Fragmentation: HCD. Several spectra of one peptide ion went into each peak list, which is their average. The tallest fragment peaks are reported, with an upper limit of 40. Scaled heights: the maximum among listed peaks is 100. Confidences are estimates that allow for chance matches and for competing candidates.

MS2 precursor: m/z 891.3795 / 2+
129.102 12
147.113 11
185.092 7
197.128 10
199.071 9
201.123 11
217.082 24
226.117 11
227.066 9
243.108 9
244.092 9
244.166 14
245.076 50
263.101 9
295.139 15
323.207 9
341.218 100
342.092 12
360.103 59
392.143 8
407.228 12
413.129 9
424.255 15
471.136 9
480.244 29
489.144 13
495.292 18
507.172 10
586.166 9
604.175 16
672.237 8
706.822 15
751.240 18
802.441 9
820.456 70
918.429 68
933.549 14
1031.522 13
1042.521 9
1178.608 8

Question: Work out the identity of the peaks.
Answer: y1 (147.113); y2 (244.166); y3 (341.218); y8 (918.429); y9 (1031.522); b2 (245.076); b3 (360.103); b4 (489.144); b5 (604.175); b6 (751.240); y1-H2O (129.102); y3-H2O (323.207); y4-H3PO4 (424.255); y5-H3PO4 (495.292); y8-H3PO4 (820.456); y9-H3PO4 (933.549); b2-H2O (227.066); b3-H2O (342.092); b4-H2O (471.136); b5-H2O (586.166); a2 (217.082); internal DF (263.101); internal EDF (392.143); internal DEDF (507.172)

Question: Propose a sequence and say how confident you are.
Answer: DEDEDFLPLDAT[Phospho]PPK
P(correct): 99%

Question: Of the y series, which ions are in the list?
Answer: y1, y2, y3, y8 and y9.

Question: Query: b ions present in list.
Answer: b2, b3, b4, b5 and b6.

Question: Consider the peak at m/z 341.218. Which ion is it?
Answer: mz=341.218; ion=y3; description=the last 3 residues (PPK), charge 1+

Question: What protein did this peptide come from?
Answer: DNA topoisomerase 2-alpha (Top2a, Q01320), residues 1339 to 1353.